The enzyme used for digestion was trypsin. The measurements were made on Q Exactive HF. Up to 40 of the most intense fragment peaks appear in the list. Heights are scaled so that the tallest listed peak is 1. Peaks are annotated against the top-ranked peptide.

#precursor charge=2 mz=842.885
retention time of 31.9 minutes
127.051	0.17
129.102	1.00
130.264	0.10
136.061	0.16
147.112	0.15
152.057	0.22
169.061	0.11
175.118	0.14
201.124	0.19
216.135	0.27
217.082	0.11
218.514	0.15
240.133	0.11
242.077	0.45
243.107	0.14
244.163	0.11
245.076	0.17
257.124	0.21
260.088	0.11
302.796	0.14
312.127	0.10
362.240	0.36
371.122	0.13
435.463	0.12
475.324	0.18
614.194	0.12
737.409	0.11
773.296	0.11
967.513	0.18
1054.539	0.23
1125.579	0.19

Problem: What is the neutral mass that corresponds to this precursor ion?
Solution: The m/z less the proton mass (1.00728), all multiplied by 2, is 1683.755 Da.

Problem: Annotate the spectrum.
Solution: y1 +K = 147.112; y3 +SK = 362.240; y4 +I = 475.324; y8 = 967.513; y9 +S = 1054.539; y10 +A = 1125.579; b3 +GSD = 260.088; y1-18 = 129.102; b2-18 = 127.051; b3-18 = 242.077; b4-18 = 371.122; int(GNA) = 243.107

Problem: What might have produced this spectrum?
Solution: GSDEGNASTEFDISKK 0.99

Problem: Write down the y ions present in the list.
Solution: y1, y3, y4, y8, y9 and y10.

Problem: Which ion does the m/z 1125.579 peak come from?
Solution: The peak at m/z 1125.579 is assigned to y10, which represents the last 10 residues (ASTEFDISKK), charge 1+.

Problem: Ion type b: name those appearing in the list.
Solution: b3.

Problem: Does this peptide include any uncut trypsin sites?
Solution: 1 missed, following K15.